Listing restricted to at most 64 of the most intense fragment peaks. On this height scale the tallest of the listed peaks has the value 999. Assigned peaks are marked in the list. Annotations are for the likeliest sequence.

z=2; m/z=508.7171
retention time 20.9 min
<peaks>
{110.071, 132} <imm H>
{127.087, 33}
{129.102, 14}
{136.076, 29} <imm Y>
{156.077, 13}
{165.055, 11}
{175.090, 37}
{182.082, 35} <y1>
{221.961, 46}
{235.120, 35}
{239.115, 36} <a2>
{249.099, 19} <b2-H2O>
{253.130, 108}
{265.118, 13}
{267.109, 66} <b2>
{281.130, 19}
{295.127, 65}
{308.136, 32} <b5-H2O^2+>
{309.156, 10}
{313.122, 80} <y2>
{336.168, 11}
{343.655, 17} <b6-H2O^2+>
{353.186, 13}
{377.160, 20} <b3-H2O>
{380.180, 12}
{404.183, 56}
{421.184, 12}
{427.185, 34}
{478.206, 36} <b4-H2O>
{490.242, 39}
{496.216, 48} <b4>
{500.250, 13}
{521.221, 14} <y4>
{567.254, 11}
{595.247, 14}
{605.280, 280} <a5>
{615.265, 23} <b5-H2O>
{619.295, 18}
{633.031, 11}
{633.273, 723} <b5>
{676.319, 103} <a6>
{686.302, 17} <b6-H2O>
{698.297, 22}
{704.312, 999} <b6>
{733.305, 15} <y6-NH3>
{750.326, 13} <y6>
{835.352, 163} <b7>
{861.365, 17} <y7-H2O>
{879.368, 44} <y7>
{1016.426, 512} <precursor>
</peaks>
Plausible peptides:
1. HEQTHAMY [99%]
Molecular formula: C43H61N13O14S | Share of listed intensity explained: 84% | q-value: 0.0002 | Taxon: Homo sapiens | Stretches of unproven order: Q3-T4

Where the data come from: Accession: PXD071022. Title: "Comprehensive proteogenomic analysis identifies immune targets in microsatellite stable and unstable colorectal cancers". The biological source of the sample is Homo sapiens. Experimental condition: material: primary tumor tissue (large intestine); clinical group: colorectal adenocarcinoma; extract: HLA class I peptides (W6/32 immunoprecipitation). The workflow contained no protease digestion step. Spectrometer: Orbitrap Ascend.